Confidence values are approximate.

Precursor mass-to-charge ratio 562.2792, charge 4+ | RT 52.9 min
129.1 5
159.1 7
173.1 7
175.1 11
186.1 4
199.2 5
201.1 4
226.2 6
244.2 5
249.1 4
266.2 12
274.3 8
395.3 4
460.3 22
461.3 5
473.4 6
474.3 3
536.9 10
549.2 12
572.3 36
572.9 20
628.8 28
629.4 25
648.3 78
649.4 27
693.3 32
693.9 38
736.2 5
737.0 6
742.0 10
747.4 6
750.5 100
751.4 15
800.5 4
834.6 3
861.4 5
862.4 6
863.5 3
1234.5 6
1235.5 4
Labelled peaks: y1+ +R = 175.1, y2+ +V = 274.3, y3+ +W = 460.3, y5+ +ST = 648.3, y6+ +V = 747.4, y7+ +N = 861.4, y14++ = 862.4, b2+ +HQ = 266.2, b3+ +E = 395.3, b8++ = 536.9, b9++ +A = 572.3, b10++ +L = 628.8, b11++ +E = 693.3, b12++ +N = 750.5, b2-NH3+ = 249.1, b14-H2O++ = 834.6, imm(W) = 159.1, y3+ M+1 = 461.3, y5+ M+1 = 649.4
Best hit: HQEETYRQALENVSTWVR (99%)
Mods: none
Calculated mass: 2245.0876 Da
Precursor error: +0.0 ppm
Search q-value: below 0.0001
Precursor neutral mass: 2245.088 Da

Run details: Enzymatic digestion was performed using trypsin. Acquisition details: instrument Orbitrap Fusion, fragmentation HCD. Fragments were measured at unit resolution, so match them within 0.5 m/z.